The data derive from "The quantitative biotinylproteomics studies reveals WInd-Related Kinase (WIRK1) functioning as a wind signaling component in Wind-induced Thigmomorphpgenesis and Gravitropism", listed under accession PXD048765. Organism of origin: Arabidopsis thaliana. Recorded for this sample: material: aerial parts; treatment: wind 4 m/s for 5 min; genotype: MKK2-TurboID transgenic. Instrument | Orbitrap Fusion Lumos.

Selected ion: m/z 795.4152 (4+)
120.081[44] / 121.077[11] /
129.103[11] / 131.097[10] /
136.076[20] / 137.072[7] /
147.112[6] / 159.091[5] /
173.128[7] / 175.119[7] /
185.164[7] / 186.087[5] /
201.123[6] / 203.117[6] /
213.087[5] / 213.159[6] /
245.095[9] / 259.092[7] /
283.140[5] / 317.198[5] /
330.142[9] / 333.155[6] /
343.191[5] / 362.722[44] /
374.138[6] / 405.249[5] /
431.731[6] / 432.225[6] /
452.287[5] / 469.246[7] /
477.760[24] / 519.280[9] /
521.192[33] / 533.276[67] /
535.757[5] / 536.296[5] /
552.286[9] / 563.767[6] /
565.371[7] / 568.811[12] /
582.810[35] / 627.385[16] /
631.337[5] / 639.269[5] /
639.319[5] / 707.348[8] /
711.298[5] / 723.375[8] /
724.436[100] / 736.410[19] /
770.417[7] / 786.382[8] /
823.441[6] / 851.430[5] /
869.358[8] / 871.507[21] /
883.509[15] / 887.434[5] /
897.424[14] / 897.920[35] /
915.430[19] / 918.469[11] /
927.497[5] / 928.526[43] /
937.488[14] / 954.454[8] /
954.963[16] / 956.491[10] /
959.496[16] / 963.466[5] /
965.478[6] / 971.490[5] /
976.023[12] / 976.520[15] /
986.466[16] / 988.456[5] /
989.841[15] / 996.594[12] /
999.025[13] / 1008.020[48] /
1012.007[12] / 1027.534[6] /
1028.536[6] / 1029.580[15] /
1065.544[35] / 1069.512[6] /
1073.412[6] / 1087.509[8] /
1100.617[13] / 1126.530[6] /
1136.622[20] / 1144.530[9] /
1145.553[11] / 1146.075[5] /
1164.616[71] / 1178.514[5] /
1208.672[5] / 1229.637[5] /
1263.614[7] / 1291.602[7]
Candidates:
- RHEITVSGGQVPPPLM[+15.9949]SFEATGFPPELLR - 0.99
Modified residues: oxidation on M16
Molecular formula: C143H224N38O42S
Cleavages seen: 14 of 28
Protein's organism: Arabidopsis thaliana
Observed mass: 3177.632 Da
Residues whose order the peaks leave open: R1-I4, T5-V6, P13-E19, P25-L28
Fragment ions:
- 120.081: Imm-F
- 173.128: int TV-CO
- 175.119: y_1
- 186.087: int GQ
- 201.123: int TV
- 330.142: int SGGQ
- 362.722: y_6++
- 405.249: int PPPL
- 431.731: b_8-H2O++
- 432.225: b_8-NH3++
- 469.246: b_9++
- 533.276: b_10++
- 536.296: b_4
- 552.286: int PPPLM[+15.9949]
- 582.810: b_11++
- 627.385: y_5
- 631.337: b_12++
- 639.319: int PPPLM[+15.9949]S
- 723.375: y_13-H2O++
- 724.436: y_6
- 736.410: b_6
- 823.441: b_7
- 851.430: b_24+++
- 871.507: y_7
- 927.497: y_17-CH4SO++
- 928.526: y_8
- 937.488: b_9
- 959.496: y_17++
- 976.023: y_18-CH4SO++
- 976.520: y_18-CH4SO++ 13C
- 999.025: y_18-H2O++
- 1008.020: y_18++
- 1029.580: y_9
- 1065.544: b_10
- 1100.617: y_10
- 1136.622: a_11
- 1164.616: b_11